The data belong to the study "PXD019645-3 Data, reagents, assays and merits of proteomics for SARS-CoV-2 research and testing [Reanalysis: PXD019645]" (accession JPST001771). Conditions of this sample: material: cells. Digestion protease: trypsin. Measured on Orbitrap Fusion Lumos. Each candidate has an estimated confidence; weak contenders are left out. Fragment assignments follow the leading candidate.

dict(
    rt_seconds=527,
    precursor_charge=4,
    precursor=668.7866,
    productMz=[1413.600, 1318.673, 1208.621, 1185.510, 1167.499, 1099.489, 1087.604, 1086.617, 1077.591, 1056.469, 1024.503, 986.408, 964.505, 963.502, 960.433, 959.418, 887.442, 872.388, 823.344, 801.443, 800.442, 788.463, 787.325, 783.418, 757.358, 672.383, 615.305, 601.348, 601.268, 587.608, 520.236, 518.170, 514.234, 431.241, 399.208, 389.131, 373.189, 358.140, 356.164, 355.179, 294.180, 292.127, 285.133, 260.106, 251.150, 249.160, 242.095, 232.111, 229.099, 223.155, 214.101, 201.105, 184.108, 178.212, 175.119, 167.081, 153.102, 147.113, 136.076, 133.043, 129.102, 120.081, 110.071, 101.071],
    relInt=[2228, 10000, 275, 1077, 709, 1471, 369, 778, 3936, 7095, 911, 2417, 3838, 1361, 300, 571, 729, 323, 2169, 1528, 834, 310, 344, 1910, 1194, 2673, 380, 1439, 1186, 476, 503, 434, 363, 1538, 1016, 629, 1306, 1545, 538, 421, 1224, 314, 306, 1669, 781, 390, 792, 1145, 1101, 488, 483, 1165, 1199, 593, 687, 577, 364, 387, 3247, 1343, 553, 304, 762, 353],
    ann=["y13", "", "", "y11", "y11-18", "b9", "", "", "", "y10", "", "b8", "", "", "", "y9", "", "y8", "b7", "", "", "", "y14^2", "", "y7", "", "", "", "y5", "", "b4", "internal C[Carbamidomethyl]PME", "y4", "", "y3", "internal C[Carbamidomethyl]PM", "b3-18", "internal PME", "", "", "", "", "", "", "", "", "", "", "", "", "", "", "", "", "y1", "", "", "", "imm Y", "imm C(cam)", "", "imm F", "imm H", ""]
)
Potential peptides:
  KFDESTDYIC[Carbamidomethyl]PMEPSDGVSDSHR (0.99)
Modifications: carbamidomethylation on C10
Monoisotopic mass: 2671.1166 Da
Bonds covered: 14 of 22
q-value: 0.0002
Stretches of unproven order: K1-E4, S5-D7, P11-M12, G17-V18, S21-H22
Another precursor seems to contribute: QMLYQAGLHFK/2 at m/z 668.35, with y1 (147.11) | b2 (260.11) | y2 (294.18) | y3 (431.24) | y5 (601.35) | y6 (672.38) | y7 (800.44) | y8 (963.50)